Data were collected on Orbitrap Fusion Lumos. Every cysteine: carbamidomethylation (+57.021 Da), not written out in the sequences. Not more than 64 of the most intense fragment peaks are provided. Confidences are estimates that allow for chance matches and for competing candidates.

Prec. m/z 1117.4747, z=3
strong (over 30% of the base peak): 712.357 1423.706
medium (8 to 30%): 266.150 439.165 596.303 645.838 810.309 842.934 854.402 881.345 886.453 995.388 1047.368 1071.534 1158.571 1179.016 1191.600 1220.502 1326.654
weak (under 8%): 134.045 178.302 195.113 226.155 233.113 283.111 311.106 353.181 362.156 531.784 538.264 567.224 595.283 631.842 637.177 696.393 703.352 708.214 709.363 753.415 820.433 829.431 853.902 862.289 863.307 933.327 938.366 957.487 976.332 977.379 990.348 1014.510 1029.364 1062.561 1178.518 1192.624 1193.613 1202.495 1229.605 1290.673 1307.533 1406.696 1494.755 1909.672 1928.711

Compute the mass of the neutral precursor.
First m/z − 1.00728, then × 3: 3349.402 Da.

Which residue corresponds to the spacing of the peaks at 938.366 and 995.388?
Gap: 57.022 | Match: glycine (G) | Residue mass: 57.021

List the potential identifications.
* M(+15.99)YQGAGGEAGGPGASGM(+15.99)DDDAPPASGGAGPKIEEVD (99%)

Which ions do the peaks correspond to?
ion	m/z
y1	134.045
int(PP)	195.113
int(PK)	226.155
y2	233.113
int(APP)	266.150
a2	283.111
b2	311.106
int(PPAS)	353.181
y3	362.156
b3	439.165
b5	567.224
int(PKIEEV)	696.393
y15-H2O++	703.352
y15++	712.357
b8	810.309
y7	829.431
y18-H2O++	853.902
b9	881.345
y8	886.453
b10	938.366
y9	957.487
b11-H2O	977.379
b11	995.388
y10	1014.510
y11	1071.534
y12	1158.571
y25++	1178.518
y25++ isotope	1179.016
b14-H2O	1202.495
b14	1220.502
y13	1229.605
b15	1307.533
y14	1326.654
y15	1423.706
y16	1494.755

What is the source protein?
Heat shock 70 kDa protein 1 (HSP70-1, P22953), residues 616 to 651.

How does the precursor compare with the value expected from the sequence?
The calculated m/z is 1117.4735, so the error is +1.1 ppm.

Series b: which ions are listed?
b2, b3, b5, b8, b9, b10, b11, b14 and b15.